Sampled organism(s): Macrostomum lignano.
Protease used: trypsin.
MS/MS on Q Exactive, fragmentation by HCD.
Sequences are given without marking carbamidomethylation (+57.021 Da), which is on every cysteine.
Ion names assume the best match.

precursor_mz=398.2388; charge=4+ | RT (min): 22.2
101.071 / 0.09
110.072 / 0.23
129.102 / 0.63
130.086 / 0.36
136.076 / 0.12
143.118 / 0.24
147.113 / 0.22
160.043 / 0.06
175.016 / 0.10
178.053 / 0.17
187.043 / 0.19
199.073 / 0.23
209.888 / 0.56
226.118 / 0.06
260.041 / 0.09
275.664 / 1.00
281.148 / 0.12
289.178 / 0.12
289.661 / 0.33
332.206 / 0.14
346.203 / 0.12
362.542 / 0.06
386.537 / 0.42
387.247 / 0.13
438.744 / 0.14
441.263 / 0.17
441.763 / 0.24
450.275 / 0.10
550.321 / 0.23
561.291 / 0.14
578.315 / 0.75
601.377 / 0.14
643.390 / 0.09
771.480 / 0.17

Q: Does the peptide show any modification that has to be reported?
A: None.

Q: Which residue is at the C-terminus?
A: The residue is lysine (K).

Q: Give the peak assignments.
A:
y1 147.113
y5 601.377
y7 771.480
y8(2+) 450.275
b5 578.315
b5(2+) 289.661
b6(2+) 346.203
b8(2+) 438.744
y1-H2O 129.102
y1-NH3 130.086
y8-NH3(2+) 441.763
b5-NH3 561.291
b5-NH3(2+) 281.148
a2 143.118
a5 550.321
immonium Q 101.071
immonium H 110.072

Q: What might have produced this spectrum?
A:
  AVRNHIQGIIRANK [0.99]

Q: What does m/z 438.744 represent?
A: The peak at m/z 438.744 is assigned to b8(2+), which represents the first 8 residues (AVRNHIQG), charge 2+.

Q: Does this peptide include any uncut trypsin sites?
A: 2, after R3 and R11.